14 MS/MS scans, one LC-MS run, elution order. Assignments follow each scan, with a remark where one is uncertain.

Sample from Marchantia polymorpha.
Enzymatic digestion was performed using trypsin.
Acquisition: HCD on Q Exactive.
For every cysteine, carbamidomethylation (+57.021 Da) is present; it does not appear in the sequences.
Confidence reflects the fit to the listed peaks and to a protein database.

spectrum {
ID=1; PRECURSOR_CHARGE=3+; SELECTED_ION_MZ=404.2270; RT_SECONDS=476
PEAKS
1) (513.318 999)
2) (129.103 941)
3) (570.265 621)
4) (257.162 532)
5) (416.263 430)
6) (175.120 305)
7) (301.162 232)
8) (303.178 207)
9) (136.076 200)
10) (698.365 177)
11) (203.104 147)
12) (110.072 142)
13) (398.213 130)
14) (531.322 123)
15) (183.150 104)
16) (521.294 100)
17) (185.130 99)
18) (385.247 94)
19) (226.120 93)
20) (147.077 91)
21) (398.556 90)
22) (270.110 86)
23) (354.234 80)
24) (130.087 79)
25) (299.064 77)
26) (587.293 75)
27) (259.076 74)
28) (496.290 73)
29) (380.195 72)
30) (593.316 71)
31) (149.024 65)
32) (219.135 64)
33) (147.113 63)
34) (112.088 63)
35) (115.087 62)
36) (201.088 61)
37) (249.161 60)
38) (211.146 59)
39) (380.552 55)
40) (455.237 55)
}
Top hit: SGRPGDKPLQR
Confidence in the match: 99%
Not ruled out: none found
Mods: none
Error: +1.1 ppm
Specificity: one end was not made by the enzyme
Annotated peaks: 112.088 is imm. R-NH3, 175.120 is y(1), 183.150 is internal PL-CO, 211.146 is internal PL, 257.162 is y(4)²⁺, 270.110 is internal PGD, 301.162 is b(3), 303.178 is y(2), 398.213 is b(4), 398.556 is prec-NH3³⁺, 416.263 is y(3), 455.237 is b(5), 496.290 is y(4)-NH3, 513.318 is y(4), 570.265 is b(6), 698.365 is b(7)

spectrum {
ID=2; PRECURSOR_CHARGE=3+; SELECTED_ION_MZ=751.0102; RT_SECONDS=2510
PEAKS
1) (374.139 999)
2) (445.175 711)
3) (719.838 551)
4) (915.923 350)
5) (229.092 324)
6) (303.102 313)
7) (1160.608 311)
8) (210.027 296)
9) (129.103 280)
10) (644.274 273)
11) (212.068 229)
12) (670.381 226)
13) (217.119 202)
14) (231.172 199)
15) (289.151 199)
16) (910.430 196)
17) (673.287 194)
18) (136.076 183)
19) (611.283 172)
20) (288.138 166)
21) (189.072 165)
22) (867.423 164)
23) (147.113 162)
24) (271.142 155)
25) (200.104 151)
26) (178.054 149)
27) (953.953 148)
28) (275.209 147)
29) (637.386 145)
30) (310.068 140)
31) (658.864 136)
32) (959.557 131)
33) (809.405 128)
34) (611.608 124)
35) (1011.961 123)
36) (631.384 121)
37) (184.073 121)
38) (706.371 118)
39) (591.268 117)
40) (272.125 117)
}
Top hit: NNDSSDGDEGVSNGSALNLEKK as its M+1 isotope
Confidence in the match: 90%
Not ruled out: none found
Mods: none
Annotated peaks: 129.103 is y(1)-H2O, 147.113 is y(1), 212.068 is b(2)-NH3, 229.092 is b(2), 275.209 is y(2), 631.384 is y(5), 658.864 is y(13)²⁺, 809.405 is y(16)²⁺, 910.430 is y(18)²⁺, 953.953 is y(19)²⁺, 959.557 is y(9), 1160.608 is y(11)

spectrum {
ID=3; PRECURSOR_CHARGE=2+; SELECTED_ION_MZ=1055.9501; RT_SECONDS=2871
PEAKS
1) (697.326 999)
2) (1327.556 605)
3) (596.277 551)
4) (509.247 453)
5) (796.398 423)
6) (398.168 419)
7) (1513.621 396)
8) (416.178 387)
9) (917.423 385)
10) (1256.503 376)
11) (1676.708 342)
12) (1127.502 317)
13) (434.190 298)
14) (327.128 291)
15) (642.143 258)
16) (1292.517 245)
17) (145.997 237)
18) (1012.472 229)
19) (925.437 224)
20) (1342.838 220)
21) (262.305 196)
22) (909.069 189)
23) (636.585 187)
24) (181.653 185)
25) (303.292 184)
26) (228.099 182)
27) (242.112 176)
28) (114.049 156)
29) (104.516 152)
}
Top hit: SSSTAYGEAEDSEVTSGGYGR as its M+1 isotope
Confidence in the match: 99%
Not ruled out: none found
Mods: none
Annotated peaks: 416.178 is b(5)-H2O, 434.190 is b(5), 509.247 is y(5), 596.277 is y(6), 697.326 is y(7), 796.398 is y(8), 925.437 is y(9), 1012.472 is y(10), 1127.502 is y(11), 1327.556 is y(13), 1513.621 is y(15), 1676.708 is y(16)

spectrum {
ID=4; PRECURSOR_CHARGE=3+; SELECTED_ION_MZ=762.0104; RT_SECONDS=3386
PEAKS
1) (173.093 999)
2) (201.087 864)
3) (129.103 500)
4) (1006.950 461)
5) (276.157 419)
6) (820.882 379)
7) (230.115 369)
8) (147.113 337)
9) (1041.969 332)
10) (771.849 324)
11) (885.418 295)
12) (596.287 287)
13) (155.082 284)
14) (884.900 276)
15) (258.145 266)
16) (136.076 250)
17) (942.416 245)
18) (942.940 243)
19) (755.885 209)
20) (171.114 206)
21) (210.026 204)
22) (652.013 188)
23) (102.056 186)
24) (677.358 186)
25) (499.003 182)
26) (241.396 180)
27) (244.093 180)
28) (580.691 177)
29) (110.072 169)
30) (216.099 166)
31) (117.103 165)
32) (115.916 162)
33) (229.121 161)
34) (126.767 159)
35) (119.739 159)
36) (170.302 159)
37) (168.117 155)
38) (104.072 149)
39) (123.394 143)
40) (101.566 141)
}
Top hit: AEAGADGAVETFCSQREIDEK as its M+1 isotope
Confidence in the match: 90%
Not ruled out: none found
Mods: only the fixed ones
Annotated peaks: 102.056 is imm. E, 129.103 is y(1)-H2O, 147.113 is y(1), 173.093 is a(2), 201.087 is b(2), 244.093 is internal GAD, 258.145 is y(2)-H2O, 276.157 is y(2), 820.882 is y(13)²⁺, 884.900 is y(15)²⁺, 942.416 is y(16)²⁺, 1041.969 is y(19)²⁺

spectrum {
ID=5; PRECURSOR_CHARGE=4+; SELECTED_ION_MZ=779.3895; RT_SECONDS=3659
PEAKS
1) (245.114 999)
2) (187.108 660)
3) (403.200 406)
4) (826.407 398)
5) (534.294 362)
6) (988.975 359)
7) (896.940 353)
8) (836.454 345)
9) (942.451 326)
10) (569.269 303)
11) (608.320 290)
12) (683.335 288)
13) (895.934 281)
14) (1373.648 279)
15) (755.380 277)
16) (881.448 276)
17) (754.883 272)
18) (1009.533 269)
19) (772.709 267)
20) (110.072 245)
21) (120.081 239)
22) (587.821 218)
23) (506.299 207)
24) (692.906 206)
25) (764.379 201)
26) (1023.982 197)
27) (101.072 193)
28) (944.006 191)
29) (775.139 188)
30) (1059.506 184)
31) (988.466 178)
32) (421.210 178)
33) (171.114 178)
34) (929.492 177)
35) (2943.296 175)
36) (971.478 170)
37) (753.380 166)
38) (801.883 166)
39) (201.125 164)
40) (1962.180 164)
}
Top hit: SVSSHAIAAGIAAGQSTSYHGSAPSSPRPGFR as its M+3 isotope
Confidence in the match: 90%
Not ruled out: none found
Mods: none
Annotated peaks: 101.072 is imm. Q, 110.072 is imm. H, 120.081 is imm. F, 187.108 is b(2), 569.269 is b(6), 608.320 is y(12)²⁺, 753.380 is b(8), 755.380 is b(17)²⁺, 801.883 is y(15)²⁺, 881.448 is b(10), 895.934 is y(17)²⁺, 988.466 is y(19)²⁺, 988.975 is y(19)²⁺ M+1, 1023.982 is y(20)²⁺, 1059.506 is y(21)²⁺

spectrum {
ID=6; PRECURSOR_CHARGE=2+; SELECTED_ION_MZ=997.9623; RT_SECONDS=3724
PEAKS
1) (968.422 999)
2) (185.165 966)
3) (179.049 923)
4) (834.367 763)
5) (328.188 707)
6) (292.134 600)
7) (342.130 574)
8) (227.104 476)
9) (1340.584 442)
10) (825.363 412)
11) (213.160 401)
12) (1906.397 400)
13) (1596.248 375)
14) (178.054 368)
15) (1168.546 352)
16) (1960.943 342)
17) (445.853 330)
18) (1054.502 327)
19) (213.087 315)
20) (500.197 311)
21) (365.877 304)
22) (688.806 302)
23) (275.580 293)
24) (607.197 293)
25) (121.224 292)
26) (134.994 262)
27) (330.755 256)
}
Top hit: IVDPETGDSLPHGQAGEIC
Confidence in the match: 90%
Not ruled out: none found
Mods: only the fixed ones
Error: +2.5 ppm
Specificity: one end was not made by the enzyme
Annotated peaks: 179.049 is y(1), 185.165 is a(2), 213.087 is internal DP, 213.160 is b(2), 227.104 is internal PE, 292.134 is y(2), 328.188 is b(3), 342.130 is internal DPE, 500.197 is internal PETGD, 825.363 is y(16)-H2O²⁺, 834.367 is y(16)²⁺, 968.422 is y(9), 1168.546 is y(11), 1340.584 is y(13)

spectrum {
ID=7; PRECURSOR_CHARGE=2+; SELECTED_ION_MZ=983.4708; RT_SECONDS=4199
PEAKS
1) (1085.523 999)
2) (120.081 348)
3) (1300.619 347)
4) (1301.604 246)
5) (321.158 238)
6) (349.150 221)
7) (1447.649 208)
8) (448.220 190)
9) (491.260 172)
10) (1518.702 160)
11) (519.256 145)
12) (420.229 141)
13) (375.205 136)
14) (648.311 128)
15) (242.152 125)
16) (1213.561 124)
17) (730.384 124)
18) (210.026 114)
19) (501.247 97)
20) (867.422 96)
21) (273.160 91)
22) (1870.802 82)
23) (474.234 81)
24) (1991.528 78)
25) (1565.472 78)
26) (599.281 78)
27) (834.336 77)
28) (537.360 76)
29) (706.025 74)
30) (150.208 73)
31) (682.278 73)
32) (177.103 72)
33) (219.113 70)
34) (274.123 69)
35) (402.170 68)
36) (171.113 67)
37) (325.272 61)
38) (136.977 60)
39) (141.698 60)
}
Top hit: GSGFVAFSQPEEANRAVAE
Confidence in the match: 90%
Not ruled out: none found
Mods: none
Error: +2.1 ppm
Specificity: one end was not made by the enzyme
Annotated peaks: 120.081 is imm. F, 171.113 is internal VA, 219.113 is internal AF, 242.152 is internal AVA, 321.158 is a(4), 349.150 is b(4), 375.205 is internal GFVA, 448.220 is b(5), 491.260 is a(6), 501.247 is b(6)-H2O, 519.256 is b(6), 648.311 is b(7)-H2O, 730.384 is y(7), 1085.523 is y(10), 1300.619 is y(12), 1518.702 is y(14)

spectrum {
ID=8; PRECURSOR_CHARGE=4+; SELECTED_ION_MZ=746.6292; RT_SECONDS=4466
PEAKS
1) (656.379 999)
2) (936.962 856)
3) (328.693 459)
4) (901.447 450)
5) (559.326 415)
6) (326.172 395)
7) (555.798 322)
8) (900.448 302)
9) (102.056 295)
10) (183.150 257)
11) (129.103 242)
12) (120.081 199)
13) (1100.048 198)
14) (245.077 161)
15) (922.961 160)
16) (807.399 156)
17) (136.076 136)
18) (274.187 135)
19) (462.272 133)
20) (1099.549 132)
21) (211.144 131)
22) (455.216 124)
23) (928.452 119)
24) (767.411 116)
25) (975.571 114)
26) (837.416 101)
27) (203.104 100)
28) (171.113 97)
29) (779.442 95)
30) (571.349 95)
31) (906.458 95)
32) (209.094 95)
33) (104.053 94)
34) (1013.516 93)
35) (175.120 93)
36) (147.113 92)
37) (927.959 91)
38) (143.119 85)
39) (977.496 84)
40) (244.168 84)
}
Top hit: KTDLLCSTSVGRPQEEAPLDEPPPFAK as its M+1 isotope
Confidence in the match: 90%
Not ruled out: none found
Mods: only the fixed ones
Annotated peaks: 102.056 is imm. E, 120.081 is imm. F, 129.103 is y(1)-H2O, 147.113 is y(1), 183.150 is internal PL-CO, 211.144 is internal PL, 245.077 is internal DE, 326.172 is internal PLD, 328.693 is y(6)²⁺, 455.216 is internal PLDE, 462.272 is y(4), 555.798 is y(10)²⁺, 559.326 is y(5), 571.349 is b(5), 656.379 is y(6), 767.411 is y(7)-H2O, 900.448 is y(8), 901.447 is b(16)²⁺, 927.959 is b(17)-H2O²⁺, 928.452 is b(17)-NH3²⁺, 936.962 is b(17)²⁺, 1099.549 is b(20)²⁺, 1100.048 is b(20)²⁺ M+1

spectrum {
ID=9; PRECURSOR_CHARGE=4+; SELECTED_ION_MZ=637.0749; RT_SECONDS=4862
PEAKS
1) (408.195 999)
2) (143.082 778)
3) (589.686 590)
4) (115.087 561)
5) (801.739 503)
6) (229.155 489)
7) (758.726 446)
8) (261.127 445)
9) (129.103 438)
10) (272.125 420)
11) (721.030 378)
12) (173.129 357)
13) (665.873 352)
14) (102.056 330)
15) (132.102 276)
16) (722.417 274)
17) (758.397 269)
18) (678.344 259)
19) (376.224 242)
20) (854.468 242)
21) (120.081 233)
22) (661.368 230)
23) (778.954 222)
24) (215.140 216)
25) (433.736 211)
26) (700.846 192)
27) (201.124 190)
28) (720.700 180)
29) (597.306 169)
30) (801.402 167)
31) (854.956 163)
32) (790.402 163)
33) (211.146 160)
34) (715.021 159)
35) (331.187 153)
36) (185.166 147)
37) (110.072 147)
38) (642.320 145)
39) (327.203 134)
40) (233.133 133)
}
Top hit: AAELQDELRHVYTDLESEKAAR as its M+1 isotope
Confidence in the match: 60%
Not ruled out: none found
Annotated peaks: 102.056 is imm. E, 110.072 is imm. H, 115.087 is a(2), 143.082 is b(2), 272.125 is b(3), 331.187 is y(6)²⁺, 661.368 is y(6), 720.700 is y(18)³⁺, 721.030 is y(18)³⁺ M+1, 758.397 is y(19)³⁺, 758.726 is y(19)³⁺ M+1, 790.402 is y(7), 801.402 is y(20)³⁺, 801.739 is y(20)³⁺ M+1

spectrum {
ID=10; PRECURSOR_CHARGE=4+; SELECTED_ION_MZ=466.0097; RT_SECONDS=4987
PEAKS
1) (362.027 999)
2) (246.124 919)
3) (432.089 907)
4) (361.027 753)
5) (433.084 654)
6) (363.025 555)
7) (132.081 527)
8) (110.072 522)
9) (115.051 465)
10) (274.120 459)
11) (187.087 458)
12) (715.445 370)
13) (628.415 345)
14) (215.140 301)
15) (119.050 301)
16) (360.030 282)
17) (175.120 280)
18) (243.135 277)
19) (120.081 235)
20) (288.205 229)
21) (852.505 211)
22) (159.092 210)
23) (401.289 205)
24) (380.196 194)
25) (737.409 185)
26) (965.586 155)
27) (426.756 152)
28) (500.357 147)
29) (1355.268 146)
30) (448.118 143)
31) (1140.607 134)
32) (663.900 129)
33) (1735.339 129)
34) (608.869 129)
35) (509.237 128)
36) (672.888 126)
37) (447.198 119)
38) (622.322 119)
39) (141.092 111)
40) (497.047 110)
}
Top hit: SWIEEHLLHSGAVLIR as its M+1 isotope
Confidence in the match: 99%
Not ruled out: none found
Mods: none
Annotated peaks: 110.072 is imm. H, 159.092 is imm. W, 175.120 is y(1), 246.124 is a(2), 274.120 is b(2), 288.205 is y(2), 380.196 is internal EHL, 401.289 is y(3), 426.756 is y(8)²⁺, 500.357 is y(4), 509.237 is internal IEEH, 628.415 is y(6), 672.888 is y(12)²⁺, 715.445 is y(7), 737.409 is y(13)²⁺, 852.505 is y(8), 965.586 is y(9)

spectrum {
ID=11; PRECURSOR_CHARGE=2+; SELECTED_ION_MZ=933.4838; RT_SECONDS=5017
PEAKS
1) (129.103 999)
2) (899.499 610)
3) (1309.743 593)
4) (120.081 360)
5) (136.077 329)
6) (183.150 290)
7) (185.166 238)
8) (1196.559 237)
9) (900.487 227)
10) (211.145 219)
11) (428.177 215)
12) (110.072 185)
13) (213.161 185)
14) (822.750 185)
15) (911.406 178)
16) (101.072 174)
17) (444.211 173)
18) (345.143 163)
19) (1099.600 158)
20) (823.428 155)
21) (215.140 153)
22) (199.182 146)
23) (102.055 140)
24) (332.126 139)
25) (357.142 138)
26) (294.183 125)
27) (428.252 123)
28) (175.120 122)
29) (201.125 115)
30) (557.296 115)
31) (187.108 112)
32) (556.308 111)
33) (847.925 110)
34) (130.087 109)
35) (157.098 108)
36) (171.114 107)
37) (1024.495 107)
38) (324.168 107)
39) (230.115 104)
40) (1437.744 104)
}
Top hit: GLKEQITALSEYEDRL as its M+1 isotope
Confidence in the match: 75%
Not ruled out: none found
Annotated peaks: 101.072 is imm. Q, 102.055 is imm. E, 136.077 is imm. Y, 171.114 is b(2), 428.252 is b(4), 556.308 is b(5), 847.925 is y(14)²⁺, 911.406 is y(7), 1024.495 is y(8), 1196.559 is y(10), 1437.744 is y(12)

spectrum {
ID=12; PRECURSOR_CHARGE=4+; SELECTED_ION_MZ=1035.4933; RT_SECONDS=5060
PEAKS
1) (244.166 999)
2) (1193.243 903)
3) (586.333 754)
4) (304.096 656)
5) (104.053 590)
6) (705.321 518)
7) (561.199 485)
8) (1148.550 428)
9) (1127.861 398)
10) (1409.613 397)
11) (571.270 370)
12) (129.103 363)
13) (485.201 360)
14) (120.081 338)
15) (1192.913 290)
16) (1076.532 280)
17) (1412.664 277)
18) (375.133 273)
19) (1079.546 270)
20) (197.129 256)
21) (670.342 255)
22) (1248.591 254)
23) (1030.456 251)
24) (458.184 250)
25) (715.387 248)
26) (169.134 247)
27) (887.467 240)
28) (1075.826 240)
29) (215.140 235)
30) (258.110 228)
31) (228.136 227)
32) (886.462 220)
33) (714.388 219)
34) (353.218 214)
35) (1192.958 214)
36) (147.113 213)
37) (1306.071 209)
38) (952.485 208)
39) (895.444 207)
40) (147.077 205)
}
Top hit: DGMAGEPVGVTSDVVIDAEPEGKDLFVPECHEDVEAVPK as its M+2 isotope
Confidence in the match: 60%
Not ruled out: none found
Annotated peaks: 104.053 is imm. M, 120.081 is imm. F, 129.103 is y(1)-H2O, 147.113 is y(1), 244.166 is y(2), 258.110 is internal AGE, 304.096 is b(3), 353.218 is internal PVGV, 375.133 is b(4), 561.199 is b(6), 705.321 is y(12)²⁺, 886.462 is y(8), 887.467 is y(8) M+1, 1192.913 is y(33)³⁺, 1193.243 is y(33)³⁺ M+1, 1409.613 is y(12)

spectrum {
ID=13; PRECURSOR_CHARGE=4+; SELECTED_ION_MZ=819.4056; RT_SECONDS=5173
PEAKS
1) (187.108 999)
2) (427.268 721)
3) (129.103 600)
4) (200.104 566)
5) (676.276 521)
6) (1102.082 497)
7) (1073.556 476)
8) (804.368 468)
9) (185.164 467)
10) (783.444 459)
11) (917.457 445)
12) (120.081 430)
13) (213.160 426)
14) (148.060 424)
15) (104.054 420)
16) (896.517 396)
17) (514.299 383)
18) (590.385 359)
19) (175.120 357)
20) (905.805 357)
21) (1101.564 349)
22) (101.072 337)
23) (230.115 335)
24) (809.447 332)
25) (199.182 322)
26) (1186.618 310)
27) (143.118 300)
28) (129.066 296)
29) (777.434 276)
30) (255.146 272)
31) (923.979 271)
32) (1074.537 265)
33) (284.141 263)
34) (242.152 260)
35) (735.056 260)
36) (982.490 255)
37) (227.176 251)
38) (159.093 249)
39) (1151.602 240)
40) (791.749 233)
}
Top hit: AGAMDNGDGIAVGWLGHAVFKDKEGN[Deamidated]ELFVR
Confidence in the match: 70%
Not ruled out: AGAMDN[Deamidated]GDGIAVGWLGHAVFKDKEGNELFVR (5%)
Annotated peaks for the first candidate: 101.072 is a(2), 104.054 is imm. M, 120.081 is imm. F, 129.066 is b(2), 159.093 is imm. W, 175.120 is y(1), 200.104 is b(3), 242.152 is internal GIA, 735.056 is y(19)³⁺, 791.749 is y(21)³⁺, 905.805 is y(25)³⁺, 923.979 is y(16)²⁺, 1073.556 is y(18)²⁺, 1102.082 is y(19)²⁺, 1151.602 is y(20)²⁺

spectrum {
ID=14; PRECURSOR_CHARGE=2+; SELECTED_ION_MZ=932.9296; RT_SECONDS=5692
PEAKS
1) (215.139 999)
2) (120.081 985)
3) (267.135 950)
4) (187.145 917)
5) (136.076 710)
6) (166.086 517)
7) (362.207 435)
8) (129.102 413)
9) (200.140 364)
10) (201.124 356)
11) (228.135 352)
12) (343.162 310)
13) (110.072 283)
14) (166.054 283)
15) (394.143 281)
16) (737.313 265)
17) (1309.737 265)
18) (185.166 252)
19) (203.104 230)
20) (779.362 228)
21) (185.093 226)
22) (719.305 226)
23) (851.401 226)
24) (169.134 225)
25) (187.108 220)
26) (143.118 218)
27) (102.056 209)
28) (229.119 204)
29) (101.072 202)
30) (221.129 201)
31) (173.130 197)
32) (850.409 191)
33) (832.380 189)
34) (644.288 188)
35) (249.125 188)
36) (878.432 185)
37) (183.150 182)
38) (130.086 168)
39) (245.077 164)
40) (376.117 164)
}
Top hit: TLFMDEISTGLDSSTTF
Confidence in the match: 90%
Not ruled out: none found
Mods: none
Error: -0.1 ppm
Specificity: one end was not made by the enzyme
Annotated peaks: 102.056 is imm. E, 120.081 is imm. F, 166.086 is y(1), 173.130 is internal IS-CO, 185.093 is internal TT-H2O, 187.145 is a(2), 201.124 is internal IS, 203.104 is internal TT, 215.139 is b(2), 229.119 is internal LD, 245.077 is internal DE, 249.125 is y(2)-H2O, 267.135 is y(2), 362.207 is b(3), 376.117 is internal MDE, 394.143 is internal FMD, 719.305 is b(6)-H2O, 737.313 is b(6), 832.380 is b(7)-H2O, 850.409 is b(7)